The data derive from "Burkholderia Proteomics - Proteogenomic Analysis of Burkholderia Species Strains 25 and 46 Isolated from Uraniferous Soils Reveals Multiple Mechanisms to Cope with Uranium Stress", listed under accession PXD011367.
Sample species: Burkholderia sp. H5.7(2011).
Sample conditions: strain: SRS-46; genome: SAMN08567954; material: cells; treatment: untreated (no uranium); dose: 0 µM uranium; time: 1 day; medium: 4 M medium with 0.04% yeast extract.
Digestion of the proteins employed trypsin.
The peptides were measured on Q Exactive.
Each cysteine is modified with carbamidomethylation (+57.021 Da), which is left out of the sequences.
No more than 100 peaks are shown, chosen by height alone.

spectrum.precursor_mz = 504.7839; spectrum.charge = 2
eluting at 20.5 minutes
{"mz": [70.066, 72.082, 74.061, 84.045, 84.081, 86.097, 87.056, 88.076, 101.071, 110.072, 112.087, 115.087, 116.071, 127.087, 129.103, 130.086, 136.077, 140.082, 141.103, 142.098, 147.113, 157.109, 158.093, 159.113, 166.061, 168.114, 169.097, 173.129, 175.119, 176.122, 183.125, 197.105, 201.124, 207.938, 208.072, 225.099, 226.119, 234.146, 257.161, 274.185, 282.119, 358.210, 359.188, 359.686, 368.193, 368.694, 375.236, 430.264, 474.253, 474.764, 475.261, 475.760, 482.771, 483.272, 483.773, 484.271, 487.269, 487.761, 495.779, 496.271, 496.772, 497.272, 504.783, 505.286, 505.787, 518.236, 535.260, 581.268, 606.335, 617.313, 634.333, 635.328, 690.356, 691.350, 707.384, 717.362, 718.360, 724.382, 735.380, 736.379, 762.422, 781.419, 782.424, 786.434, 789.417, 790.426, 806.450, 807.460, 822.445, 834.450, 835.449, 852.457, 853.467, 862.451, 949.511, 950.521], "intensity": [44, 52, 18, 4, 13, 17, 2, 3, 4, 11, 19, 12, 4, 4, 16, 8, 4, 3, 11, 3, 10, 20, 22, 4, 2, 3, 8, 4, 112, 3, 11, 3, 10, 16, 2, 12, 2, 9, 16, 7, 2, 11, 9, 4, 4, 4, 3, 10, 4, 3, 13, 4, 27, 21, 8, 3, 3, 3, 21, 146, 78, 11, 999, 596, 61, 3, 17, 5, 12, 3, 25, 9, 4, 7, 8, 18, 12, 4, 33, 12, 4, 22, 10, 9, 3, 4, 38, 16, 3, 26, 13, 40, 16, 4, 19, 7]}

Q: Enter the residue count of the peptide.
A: A total of 9 residues.

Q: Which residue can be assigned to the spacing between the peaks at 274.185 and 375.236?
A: Difference 101.051, in line with threonine (T) (residue mass 101.048).

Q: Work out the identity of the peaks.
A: {"72.08": "imm(V)", "74.06": "imm(T)", "112.09": "imm(R-NH3)", "136.08": "imm(Y)", "157.11": "y1-H2O", "158.09": "y1-NH3", "173.13": "VT-CO internal", "175.12": "y1", "176.12": "y1 M+1", "201.12": "VT internal", "257.16": "y2-NH3", "274.19": "y2", "358.21": "y3-NH3", "359.19": "b7-H2O^2", "359.69": "b7-H2O^2 M+1", "368.19": "b7^2", "375.24": "y3", "495.78": "precursor-H2O^2", "496.27": "precursor-NH3^2", "496.77": "precursor-NH3^2 M+1", "497.27": "precursor-NH3^2 M+2", "504.78": "precursor^2", "505.29": "precursor^2 M+1", "505.79": "precursor^2 M+2", "518.24": "b5-NH3", "535.26": "b5", "606.34": "a6", "617.31": "b6-NH3", "634.33": "b6", "707.38": "a7", "717.36": "b7-H2O", "718.36": "b7-H2O M+1", "735.38": "b7", "736.38": "b7 M+1", "781.42": "y7", "782.42": "y7 M+1", "806.45": "a8", "807.46": "a8 M+1", "834.45": "b8", "835.45": "b8 M+1", "852.46": "y8", "853.47": "y8 M+1"}

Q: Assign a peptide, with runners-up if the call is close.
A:
1. RAGSYVTVR | almost certain, 99%
Likely interfering peptide: SHGIADPVSK, charge 2, m/z 505.77; its peaks: y1 147.11, b2 225.10, y2 234.15, b3 282.12, y4 430.26, b6 581.27, y8 786.43